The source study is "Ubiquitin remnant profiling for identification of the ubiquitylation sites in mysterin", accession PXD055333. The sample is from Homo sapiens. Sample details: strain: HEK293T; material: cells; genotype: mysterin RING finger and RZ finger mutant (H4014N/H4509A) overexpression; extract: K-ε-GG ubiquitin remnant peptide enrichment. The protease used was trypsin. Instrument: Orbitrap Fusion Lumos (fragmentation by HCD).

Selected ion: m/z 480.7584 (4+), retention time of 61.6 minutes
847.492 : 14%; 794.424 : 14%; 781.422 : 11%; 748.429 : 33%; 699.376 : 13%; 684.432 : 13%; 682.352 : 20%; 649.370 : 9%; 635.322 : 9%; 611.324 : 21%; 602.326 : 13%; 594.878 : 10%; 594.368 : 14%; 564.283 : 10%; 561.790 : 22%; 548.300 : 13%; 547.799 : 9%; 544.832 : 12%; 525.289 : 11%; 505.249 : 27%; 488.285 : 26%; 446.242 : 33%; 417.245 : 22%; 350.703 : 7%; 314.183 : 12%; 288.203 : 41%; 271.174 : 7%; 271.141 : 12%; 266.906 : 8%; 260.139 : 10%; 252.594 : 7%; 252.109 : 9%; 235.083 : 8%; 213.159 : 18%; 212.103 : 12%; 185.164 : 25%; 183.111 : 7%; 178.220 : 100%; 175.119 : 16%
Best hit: AK[+114.0429]GAMGLEHIVPNAELR (99%)
Mods: a diglycine remnant of ubiquitin on K2
Calculated mass: 1919.0047 Da
Mass error: -0.1 ppm
Backbone bonds with an ion: 9 of 16
Taxon: Homo sapiens
Observed mass: 1919.004 Da
Residues whose order the peaks leave open: A1-K2, G3-H9
Annotated peaks:
847.492 : 14% (unknown); 794.424 : 14% (unknown); 781.422 : 11% (y7-NH3); 748.429 : 33% (unknown); 699.376 : 13% (y6); 684.432 : 13% (unknown); 682.352 : 20% (y6-NH3); 649.370 : 9% (unknown); 635.322 : 9% (unknown); 611.324 : 21% (b11++); 602.326 : 13% (y5); 594.878 : 10% (unknown); 594.368 : 14% (unknown); 564.283 : 10% (unknown); 561.790 : 22% (b10++); 548.300 : 13% (unknown); 547.799 : 9% (unknown); 544.832 : 12% (unknown); 525.289 : 11% (unknown); 505.249 : 27% (b9++); 488.285 : 26% (y4); 446.242 : 33% (unknown); 417.245 : 22% (y3); 350.703 : 7% (unknown); 314.183 : 12% (b2); 288.203 : 41% (y2); 271.174 : 7% (y2-NH3); 271.141 : 12% (unknown); 266.906 : 8% (unknown); 260.139 : 10% (unknown); 252.594 : 7% (unknown); 252.109 : 9% (unknown); 235.083 : 8% (unknown); 213.159 : 18% (unknown); 212.103 : 12% (unknown); 185.164 : 25% (unknown); 183.111 : 7% (unknown); 178.220 : 100% (unknown); 175.119 : 16% (y1)